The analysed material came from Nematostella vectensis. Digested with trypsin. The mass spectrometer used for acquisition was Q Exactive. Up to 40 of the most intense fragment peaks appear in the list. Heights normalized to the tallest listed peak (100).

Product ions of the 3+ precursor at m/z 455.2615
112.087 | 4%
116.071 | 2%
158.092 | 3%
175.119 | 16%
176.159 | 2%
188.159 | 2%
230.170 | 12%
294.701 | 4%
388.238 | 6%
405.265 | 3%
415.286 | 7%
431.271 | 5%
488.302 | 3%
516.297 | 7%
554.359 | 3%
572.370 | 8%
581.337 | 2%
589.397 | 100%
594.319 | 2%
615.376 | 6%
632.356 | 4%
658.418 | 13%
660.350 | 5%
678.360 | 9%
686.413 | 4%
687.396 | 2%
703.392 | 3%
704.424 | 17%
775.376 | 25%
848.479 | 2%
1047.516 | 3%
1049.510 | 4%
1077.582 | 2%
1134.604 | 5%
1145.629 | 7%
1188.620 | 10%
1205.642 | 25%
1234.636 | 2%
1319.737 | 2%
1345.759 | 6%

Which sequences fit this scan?
1. (tmt)-GTQGSDGK(tmt)R [very high, 99%]

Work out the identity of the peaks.
589.397: y3
775.376: b6
704.424: y4
175.119: y1
230.170: intact tag
572.370: y3-NH3
415.286: internal-GK(tmt)
516.297: b3
388.238: b2
660.350: b5
632.356: a5
112.087: Imm-R-NH3
686.413: y4-H2O
158.092: y1-NH3
488.302: a3
687.396: y4-NH3
1077.582: y8
848.479: y6

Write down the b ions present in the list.
b2, b3, b5 and b6.

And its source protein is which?
Fibrillar collagen NC1 domain-containing protein (NEMVEDRAFT_v1g205652, A7S288), residues 689 to 697.